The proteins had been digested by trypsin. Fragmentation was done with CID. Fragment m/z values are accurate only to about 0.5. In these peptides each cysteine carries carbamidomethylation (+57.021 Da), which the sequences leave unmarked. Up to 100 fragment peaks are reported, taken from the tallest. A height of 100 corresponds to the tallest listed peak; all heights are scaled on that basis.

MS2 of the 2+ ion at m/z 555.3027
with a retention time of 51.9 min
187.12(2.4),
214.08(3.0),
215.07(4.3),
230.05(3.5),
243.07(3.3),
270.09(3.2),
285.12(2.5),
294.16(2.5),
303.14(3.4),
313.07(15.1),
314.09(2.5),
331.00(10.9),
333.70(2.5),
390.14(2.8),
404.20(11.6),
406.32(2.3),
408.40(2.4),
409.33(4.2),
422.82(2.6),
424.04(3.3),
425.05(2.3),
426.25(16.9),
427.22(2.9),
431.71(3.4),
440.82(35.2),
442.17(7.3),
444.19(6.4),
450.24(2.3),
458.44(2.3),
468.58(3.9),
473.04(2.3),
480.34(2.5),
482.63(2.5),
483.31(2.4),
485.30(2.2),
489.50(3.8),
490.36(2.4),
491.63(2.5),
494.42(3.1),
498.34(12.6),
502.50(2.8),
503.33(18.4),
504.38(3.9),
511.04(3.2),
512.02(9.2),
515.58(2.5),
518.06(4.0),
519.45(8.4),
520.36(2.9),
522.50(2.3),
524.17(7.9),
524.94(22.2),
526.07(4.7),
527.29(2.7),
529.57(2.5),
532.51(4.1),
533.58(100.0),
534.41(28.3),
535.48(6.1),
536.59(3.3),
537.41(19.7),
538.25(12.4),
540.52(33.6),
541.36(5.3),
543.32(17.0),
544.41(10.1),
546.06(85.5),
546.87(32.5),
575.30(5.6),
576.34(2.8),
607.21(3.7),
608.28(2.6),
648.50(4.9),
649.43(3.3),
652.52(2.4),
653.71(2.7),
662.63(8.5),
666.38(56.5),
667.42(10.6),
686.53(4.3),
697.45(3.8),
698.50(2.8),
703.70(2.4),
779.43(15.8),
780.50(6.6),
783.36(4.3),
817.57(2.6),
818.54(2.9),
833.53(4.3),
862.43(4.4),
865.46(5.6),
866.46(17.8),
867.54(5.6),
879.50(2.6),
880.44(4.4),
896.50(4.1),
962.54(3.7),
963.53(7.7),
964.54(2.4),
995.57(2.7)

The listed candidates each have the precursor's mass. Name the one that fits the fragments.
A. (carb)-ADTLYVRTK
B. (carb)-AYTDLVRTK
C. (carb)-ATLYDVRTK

Result: A, (carb)-ADTLYVRTK.

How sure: 0.85
Assigned peaks: 230.05 = b2; 303.14 = a3; 313.07 = b3-H2O; 331.00 = b3; 404.20 = y3; 426.25 = b4-H2O; 427.22 = b4-H2O M+1; 440.82 = y7^2; 444.19 = b4; 485.30 = y4-H2O; 498.34 = y8^2; 503.33 = y4; 504.38 = y4 M+1; 546.06 = p-H2O^2; 607.21 = b5; 666.38 = y5; 667.42 = y5 M+1; 779.43 = y6; 780.50 = y6 M+1; 880.44 = y7; 963.53 = b8; 964.54 = b8 M+1; 995.57 = y8